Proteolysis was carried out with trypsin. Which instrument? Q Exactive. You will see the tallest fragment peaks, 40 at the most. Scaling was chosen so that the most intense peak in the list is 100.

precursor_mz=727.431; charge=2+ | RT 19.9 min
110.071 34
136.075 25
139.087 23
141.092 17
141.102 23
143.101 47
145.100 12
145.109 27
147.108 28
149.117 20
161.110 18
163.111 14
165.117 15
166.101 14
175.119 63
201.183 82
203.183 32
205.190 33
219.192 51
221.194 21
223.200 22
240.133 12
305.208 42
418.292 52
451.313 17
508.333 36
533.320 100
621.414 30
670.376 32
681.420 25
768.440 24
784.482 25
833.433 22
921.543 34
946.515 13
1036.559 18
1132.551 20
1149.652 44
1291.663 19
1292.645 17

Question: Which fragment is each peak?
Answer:
451.313,y1 +K(+304.21)
508.333,y2 +G
621.414,y3 +L
784.482,y4 +Y
921.543,y5 +H
1036.559,y6 +D
418.292,b1 +(+304.21)-I
533.320,b2 +D
670.376,b3 +H
833.433,b4 +Y
946.515,b5 +L
110.071,immonium H
136.075,immonium Y
305.208,whole tag

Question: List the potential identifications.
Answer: (+304.21)-IDHYLGK(+304.21)
ID confidence: very strong

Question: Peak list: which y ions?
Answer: y1, y2, y3, y4, y5 and y6.

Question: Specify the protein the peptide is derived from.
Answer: Glucose-6-phosphate 1-dehydrogenase (G6PD, A0A140ZY63), residues 208 to 214.